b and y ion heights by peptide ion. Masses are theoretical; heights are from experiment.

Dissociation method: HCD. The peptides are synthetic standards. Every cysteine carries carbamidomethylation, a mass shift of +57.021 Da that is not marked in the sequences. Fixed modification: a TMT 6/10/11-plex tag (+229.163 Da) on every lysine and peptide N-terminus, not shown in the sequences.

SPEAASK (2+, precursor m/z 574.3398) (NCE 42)
317.2022 999 b1
376.2757 509 y1
416.2423 130 y6(2+)
463.3078 390 y2
534.3448 380 y3
543.2976 290 b3
605.3820 360 y4
614.3347 240 b4
685.3718 150 b5
734.4246 150 y5
772.4039 90 b6
831.4774 719 y6

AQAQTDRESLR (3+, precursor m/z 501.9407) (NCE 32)
175.1190 932 y1
301.2073 111 b1
330.6930 999 y5(2+)
375.2350 300 y3
388.2065 89 y6(2+)
429.2659 611 b2
438.7303 44 y7(2+)
500.3030 666 b3
500.7723 266 b7(2+)
502.7596 178 y8(2+)
504.2776 422 y4
538.2782 78 y9(2+)
565.2936 233 b8(2+)
602.3074 178 y10(2+)
608.8096 799 b9(2+)
628.3616 344 b4
660.3787 100 y5
665.3516 910 b10(2+)
729.4092 89 b5
844.4362 522 b6

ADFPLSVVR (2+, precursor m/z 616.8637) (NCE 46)
175.1190 639 y1
274.1874 90 y2
301.2073 150 b1
373.2558 40 y3
416.2343 979 b2
460.2878 60 y4
563.3027 999 b3
573.3719 30 y5
660.3555 140 b4
670.4246 160 y6
773.4395 170 b5
817.4930 450 y7
860.4716 140 b6
932.5200 30 y8

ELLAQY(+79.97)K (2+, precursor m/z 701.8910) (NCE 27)
359.2128 679 b1
376.2757 190 y1
409.7042 40 y4(2+)
472.2969 669 b2
585.3809 999 b3
619.3054 230 y2
656.4180 450 b4
747.3640 160 y3
784.4766 170 b5
818.4011 849 y4
931.4852 360 y5
1027.5062 60 b6
1044.5692 260 y6

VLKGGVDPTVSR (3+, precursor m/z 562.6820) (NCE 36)
175.1190 100 y1
262.1510 20 y2
280.1635 20 y5(2+)
329.2386 70 b1
400.2939 40 b3(2+)
428.8047 10 b4(2+)
442.3227 30 b2
457.3154 40 b5(2+)
506.8496 50 b6(2+)
559.3198 809 y5
564.3631 999 b7(2+)
612.8895 20 b8(2+)
622.8616 30 y10(2+)
663.4133 90 b9(2+)
674.3468 10 y6
679.4037 60 y11(2+)
712.9475 20 b10(2+)
756.4635 40 b11(2+)
887.4581 30 y9

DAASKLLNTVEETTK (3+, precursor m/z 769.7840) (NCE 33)
345.1971 444 b1
376.2757 466 y1
416.2343 178 b2
466.2843 488 b5(2+)
477.3234 333 y2
487.2714 222 b3
522.8263 755 b6(2+)
574.3034 89 b4
578.3711 466 y3
579.3683 888 b7(2+)
636.3898 999 b8(2+)
686.9136 777 b9(2+)
707.4137 444 y4
736.4479 577 b10(2+)
800.9692 621 b11(2+)
836.4563 688 y5
865.4905 355 b12(2+)
867.5243 44 y11(2+)
911.0403 111 y12(2+)
916.0143 133 b13(2+)
931.5613 44 b5
935.5247 311 y6
946.5589 89 y13(2+)
966.5381 67 b14(2+)
982.0775 222 y14(2+)
1036.5724 222 y7
1044.6454 67 b6
1150.6154 266 y8
1157.7294 44 b7
1263.6993 111 y9
1271.7723 44 b8
1376.7834 44 y10

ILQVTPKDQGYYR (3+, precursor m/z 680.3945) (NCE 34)
175.1190 260 y1
338.1823 40 y2
343.2543 410 b1
456.3383 220 b2
558.2671 40 y4
584.3969 280 b3
619.9155 60 b7(2+)
628.3353 270 y8(2+)
677.4290 999 b8(2+)
678.8591 150 y9(2+)
683.4653 200 b4
686.3256 699 y5
728.3933 110 y10(2+)
741.4583 70 b9(2+)
769.9689 110 b10(2+)
792.4226 110 y11(2+)
801.3526 30 y6
848.9647 300 y12(2+)
851.5006 120 b11(2+)
933.0323 110 b12(2+)
1255.6632 50 y8
1356.7109 10 y9

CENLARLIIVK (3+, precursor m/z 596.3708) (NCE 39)
294.7177 10 y3(2+)
376.2757 999 y1
390.2009 210 b1
475.3441 949 y2
485.8524 50 y6(2+)
487.2580 749 b6(2+)
519.2435 240 b2
521.3709 80 y7(2+)
543.8000 180 b7(2+)
577.9130 80 y8(2+)
588.4282 909 y3
600.3420 340 b8(2+)
633.2864 509 b3
634.9344 310 y9(2+)
656.8841 280 b9(2+)
699.4557 180 y10(2+)
701.5123 360 y4
706.4183 200 b10(2+)
746.3704 330 b4
814.5963 250 y5
1199.6768 20 b8
1312.7609 20 b9
1411.8292 10 b10

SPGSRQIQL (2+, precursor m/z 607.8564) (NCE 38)
132.1019 50 y1
260.1605 120 y2
317.2022 999 b1
357.7084 400 b5(2+)
421.7377 190 b6(2+)
449.7589 20 y8(2+)
471.2765 190 b3
478.2798 200 b7(2+)
542.3090 340 b8(2+)
558.3085 190 b4
714.4096 70 b5
744.4363 20 y6
801.4577 60 y7
898.5105 719 y8
955.5522 30 b7